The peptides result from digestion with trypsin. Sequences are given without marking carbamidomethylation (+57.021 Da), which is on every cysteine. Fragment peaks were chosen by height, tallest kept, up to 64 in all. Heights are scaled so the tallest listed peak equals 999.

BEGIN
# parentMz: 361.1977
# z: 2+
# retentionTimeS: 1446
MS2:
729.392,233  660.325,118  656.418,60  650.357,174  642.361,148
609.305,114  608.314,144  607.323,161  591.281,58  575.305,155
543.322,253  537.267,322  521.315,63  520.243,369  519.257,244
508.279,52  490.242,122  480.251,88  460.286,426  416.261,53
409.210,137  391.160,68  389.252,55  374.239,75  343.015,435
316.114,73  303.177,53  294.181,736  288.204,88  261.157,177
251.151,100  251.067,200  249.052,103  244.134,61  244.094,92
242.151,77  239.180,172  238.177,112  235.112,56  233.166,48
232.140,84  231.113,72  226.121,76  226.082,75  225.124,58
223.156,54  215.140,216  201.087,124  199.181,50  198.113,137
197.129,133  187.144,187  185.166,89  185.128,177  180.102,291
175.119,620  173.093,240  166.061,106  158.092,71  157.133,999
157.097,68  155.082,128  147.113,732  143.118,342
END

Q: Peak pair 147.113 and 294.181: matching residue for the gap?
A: The observed gap, 147.068, agrees with the residue mass of phenylalanine (F), 147.068.

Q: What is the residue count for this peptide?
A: Length: 7 residues.

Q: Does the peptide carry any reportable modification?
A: No, nothing to report.

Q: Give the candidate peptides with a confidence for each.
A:
1) ALGDAFK | 0.95

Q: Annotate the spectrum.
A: a2 157.13, y2 294.18, y1 147.11, y5-NH3 520.24, y5 537.27, y5-H2O 519.26, b2 185.13, y6 650.36, internal GDA 244.09, y4 480.25, b3 242.15, internal GDAF 391.16

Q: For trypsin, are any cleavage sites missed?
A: None present.

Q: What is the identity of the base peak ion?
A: The identity of the m/z 157.133 peak is a2: the first 2 residues (AL), charge 1+, minus CO.

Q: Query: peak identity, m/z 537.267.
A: What appears at m/z 537.267 is y5, namely the last 5 residues (GDAFK), charge 1+.